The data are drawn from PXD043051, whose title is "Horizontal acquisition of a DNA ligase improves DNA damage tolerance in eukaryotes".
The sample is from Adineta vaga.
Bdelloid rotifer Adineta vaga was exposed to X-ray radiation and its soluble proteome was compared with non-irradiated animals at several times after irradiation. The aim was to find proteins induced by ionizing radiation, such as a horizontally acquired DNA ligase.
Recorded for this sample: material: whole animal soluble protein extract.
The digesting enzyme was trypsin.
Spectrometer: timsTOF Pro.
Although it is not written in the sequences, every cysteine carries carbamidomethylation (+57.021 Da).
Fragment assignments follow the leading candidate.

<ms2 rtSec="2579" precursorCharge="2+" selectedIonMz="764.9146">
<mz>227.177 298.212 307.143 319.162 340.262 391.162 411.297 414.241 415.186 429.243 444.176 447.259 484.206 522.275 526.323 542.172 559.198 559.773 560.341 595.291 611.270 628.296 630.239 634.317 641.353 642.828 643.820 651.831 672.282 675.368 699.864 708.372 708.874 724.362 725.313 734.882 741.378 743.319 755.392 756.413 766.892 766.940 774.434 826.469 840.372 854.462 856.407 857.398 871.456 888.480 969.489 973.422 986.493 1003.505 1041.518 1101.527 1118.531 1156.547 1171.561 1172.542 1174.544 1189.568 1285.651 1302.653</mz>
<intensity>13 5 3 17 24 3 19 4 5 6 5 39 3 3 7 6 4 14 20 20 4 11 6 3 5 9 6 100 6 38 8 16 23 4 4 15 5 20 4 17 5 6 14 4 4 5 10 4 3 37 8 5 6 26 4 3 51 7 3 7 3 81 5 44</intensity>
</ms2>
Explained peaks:
319.162 y3
447.259 y4
560.341 y5
675.368 y6
774.434 y7
888.480 y8
1003.505 y9
1118.531 y10
559.773 y10++
1189.568 y11
595.291 y11++
1302.653 y12
651.831 y12++
708.372 y13++
227.177 b2
340.262 b3
411.297 b4
526.323 b5
641.353 b6
755.392 b7
854.462 b8
969.489 b9
429.243 y4-H2O
871.456 y8-NH3
1171.561 y11-H2O
1172.542 y11-NH3
642.828 y12-H2O++
699.864 y13-NH3++
826.469 a8
298.212 int(ILA)
415.186 int(LADD)
444.176 int(DDNV)
708.874 y13++ isotope
Candidates, best first:
* LILADDNVDIKGDK - 99%
Modifications: none; Molecular formula: C66H113N17O24; Monoisotopic mass: 1527.8144 Da; Error: +0.1 ppm; Share of listed intensity explained: 78%; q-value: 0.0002; Neutral mass: 1527.815 Da; Termini: one end was not made by the enzyme; Residues the ladder does not order: G12-K14